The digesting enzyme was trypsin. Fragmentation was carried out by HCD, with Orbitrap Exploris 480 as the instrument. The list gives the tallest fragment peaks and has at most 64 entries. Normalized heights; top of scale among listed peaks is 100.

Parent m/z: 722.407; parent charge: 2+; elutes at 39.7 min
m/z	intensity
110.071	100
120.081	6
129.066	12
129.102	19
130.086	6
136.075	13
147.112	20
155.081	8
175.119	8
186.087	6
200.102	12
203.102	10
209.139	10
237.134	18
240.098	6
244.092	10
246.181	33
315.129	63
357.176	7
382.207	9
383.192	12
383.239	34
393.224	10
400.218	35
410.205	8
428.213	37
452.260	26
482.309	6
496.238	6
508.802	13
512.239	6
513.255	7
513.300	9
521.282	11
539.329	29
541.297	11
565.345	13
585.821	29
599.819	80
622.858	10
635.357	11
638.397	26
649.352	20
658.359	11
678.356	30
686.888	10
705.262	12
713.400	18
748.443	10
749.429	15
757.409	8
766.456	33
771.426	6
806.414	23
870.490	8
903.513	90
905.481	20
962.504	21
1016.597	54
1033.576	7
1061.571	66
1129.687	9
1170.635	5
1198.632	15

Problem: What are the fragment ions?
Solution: 110.071 immonium H; 129.066 b2+; 129.102 y1-H2O+; 130.086 y1-NH3+; 147.112 y1+; 200.102 b3+; 209.139 internal-VH-CO; 237.134 internal-VH; 244.092 internal-GAD; 246.181 y2+; 315.129 b4+; 357.176 internal-GADI; 383.239 y3+; 393.224 internal-VGVH; 400.218 a5+; 410.205 b5-H2O+; 428.213 b5+; 452.260 y8++; 482.309 y4+; 508.802 y9++; 513.300 a6+; 539.329 y5+; 541.297 b6+; 565.345 y10++; 599.819 b12++; 622.858 y11++; 638.397 y6+; 649.352 b13++; 678.356 b7+; 686.888 y13++; 713.400 precursor-H2O++; 749.429 y7-NH3+; 766.456 y7+; 806.414 b8+; 903.513 y8+; 905.481 b9+; 962.504 b10+; 1016.597 y9+; 1033.576 a11+; 1061.571 b11+; 1129.687 y10+; 1170.635 a12+; 1198.632 b12+

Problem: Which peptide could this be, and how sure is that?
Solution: AGADILHQVGVHVK
Confidence: very strong, 99%
Other possibilities: none

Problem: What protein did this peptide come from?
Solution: Jacalin-type lectin domain-containing protein (HID58_043530, A0ABQ8BHS9, Brassica napus), residues 455 to 468; number of other genes with the same peptide: 7.

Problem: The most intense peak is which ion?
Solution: m/z 110.071 is assigned as immonium H, that is, the immonium ion of histidine.

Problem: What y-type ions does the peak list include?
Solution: y1, y2, y3, y4, y5, y6, y7, y8, y9, y10, y11 and y13.

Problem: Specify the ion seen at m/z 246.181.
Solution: It is y2+ at m/z 246.181: the last 2 residues (VK), charge 1+.